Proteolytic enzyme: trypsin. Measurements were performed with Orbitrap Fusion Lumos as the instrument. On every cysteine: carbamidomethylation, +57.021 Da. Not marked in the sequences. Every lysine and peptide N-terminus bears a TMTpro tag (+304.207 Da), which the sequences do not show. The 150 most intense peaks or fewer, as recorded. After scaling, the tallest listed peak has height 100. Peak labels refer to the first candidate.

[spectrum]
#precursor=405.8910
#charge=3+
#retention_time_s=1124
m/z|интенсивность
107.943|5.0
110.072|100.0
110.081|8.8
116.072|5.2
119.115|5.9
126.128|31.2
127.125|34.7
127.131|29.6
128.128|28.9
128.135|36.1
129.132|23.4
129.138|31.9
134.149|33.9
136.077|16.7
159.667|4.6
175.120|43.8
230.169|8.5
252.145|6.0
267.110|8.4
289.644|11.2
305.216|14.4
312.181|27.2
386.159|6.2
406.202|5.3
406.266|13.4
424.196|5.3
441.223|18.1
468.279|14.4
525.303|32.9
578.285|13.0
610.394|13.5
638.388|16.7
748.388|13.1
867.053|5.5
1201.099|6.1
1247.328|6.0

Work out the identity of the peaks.
175.120 (y1 +R), 312.181 (y2 +H), 441.223 (y3 +E), 578.285 (y4 +H), 289.644 (y4^2), 748.388 (y6 +GL), 468.279 (b1 +Y), 525.303 (b2 +G), 638.388 (b3 +L), 424.196 (y3-NH3), 610.394 (a3), 267.110 (int HE), 110.072 (immonium H), 136.077 (immonium Y), 305.216 (whole tag), 126.128 (tag reporter), 127.125 (tag reporter), 127.131 (tag reporter), 128.128 (tag reporter), 128.135 (tag reporter), 129.132 (tag reporter), 129.138 (tag reporter), 134.149 (tag reporter)

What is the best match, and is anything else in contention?
* YGLHEHR [99%]

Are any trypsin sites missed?
It has none.

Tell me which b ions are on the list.
b1, b2 and b3.

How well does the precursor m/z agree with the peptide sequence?
The calculated m/z is 405.8900, so the error is +2.5 ppm.

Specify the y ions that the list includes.
y1, y2, y3, y4 and y6.